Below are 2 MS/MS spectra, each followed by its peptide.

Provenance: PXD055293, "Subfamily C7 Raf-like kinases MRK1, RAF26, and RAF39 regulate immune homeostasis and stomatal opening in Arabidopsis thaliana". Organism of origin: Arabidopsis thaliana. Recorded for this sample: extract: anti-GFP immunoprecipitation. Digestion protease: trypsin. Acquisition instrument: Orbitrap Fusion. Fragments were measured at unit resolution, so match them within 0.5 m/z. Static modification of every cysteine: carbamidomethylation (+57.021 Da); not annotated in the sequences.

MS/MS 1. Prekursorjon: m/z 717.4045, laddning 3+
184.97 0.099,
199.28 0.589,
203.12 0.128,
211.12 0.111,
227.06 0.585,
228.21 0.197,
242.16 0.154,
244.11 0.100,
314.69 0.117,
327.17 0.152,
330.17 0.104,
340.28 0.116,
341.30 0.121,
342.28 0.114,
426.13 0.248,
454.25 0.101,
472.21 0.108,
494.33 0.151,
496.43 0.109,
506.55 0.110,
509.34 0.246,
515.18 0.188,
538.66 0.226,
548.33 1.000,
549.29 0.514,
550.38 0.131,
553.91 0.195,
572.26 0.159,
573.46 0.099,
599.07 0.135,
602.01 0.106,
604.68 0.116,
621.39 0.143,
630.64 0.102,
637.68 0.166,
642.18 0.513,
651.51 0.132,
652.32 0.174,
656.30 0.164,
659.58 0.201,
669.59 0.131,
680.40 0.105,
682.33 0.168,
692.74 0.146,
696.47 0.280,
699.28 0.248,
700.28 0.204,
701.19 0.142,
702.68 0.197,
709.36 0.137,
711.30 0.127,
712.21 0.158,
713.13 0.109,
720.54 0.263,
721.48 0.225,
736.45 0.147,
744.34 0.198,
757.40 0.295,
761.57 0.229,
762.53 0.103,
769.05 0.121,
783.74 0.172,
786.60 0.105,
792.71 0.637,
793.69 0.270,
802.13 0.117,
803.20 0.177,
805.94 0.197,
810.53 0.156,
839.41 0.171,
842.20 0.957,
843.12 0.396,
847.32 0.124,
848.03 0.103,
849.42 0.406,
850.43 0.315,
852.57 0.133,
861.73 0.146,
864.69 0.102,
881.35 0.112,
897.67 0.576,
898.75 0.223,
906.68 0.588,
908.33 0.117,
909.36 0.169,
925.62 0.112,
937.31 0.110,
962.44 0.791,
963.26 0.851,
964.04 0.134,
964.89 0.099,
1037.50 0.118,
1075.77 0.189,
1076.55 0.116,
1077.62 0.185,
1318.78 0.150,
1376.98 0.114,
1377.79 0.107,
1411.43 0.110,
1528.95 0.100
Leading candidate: LLLQVAGHKDILEGDPYLR
Confidence in the match: near certain
Matched intensity: 31%
Residues the ladder does not order: A6-H8, K9-I11, G14-D15, P16-R19
Matched peaks:
- y4, 548.33
- y15^2, 842.20
- y8, 962.44
- y14^2, 792.71
- a2, 199.28
- b2, 227.06
- y17^3, 642.18
- y7, 849.42
- y6, 720.54
- b10^2 or y9^2, 538.66
- b10 or y9, 1075.77
- y11, 1318.78
- b6-NH3, 621.39
- b15^2, 802.13
- b3, 340.28

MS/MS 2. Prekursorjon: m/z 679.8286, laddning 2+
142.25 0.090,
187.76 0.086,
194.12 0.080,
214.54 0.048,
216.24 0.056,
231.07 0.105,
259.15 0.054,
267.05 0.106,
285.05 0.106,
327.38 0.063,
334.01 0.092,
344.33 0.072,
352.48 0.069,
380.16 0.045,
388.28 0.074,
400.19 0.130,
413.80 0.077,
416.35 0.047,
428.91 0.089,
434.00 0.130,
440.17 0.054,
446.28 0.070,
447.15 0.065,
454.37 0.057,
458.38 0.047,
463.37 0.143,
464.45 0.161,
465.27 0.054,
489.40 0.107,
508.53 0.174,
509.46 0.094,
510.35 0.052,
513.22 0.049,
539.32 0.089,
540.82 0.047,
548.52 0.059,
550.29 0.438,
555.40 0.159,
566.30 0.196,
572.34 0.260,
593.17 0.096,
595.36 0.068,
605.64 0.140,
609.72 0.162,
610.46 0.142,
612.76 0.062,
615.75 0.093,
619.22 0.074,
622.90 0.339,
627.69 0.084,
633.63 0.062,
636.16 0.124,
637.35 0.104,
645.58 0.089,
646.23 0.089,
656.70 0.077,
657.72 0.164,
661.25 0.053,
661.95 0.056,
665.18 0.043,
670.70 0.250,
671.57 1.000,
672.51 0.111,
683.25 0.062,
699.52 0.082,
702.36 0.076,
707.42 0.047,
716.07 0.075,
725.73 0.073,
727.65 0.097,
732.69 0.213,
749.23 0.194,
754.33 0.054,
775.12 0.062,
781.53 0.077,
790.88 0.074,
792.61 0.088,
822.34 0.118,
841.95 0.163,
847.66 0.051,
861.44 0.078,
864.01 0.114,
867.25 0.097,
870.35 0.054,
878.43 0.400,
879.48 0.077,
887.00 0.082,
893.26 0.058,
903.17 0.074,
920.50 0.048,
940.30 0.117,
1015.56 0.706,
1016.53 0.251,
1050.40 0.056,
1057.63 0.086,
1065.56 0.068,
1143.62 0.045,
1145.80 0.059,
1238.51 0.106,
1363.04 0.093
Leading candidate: NTKHEISEMNR
Confidence in the match: very likely
Matched intensity: 32%
Residues the ladder does not order: S7-R11
Matched peaks:
- y8, 1015.56
- y7, 878.43
- y10^2, 622.90
- y9^2, 572.34
- y8 isotope, 1016.53
- precursor-H2O^2, 670.70
- y6, 749.23
- y8^2, 508.53
- b4-NH3, 464.45
- b4-H2O, 463.37
- b5, 610.46
- y5, 636.16
- b5-NH3 or b10^2, 593.17
- y7-NH3, 861.44
- y7 isotope, 879.48
- y5-NH3, 619.22
- b3, 344.33
- b3-NH3, 327.38
- b2, 216.24
- b4-NH3 isotope, 465.27
- y9, 1143.62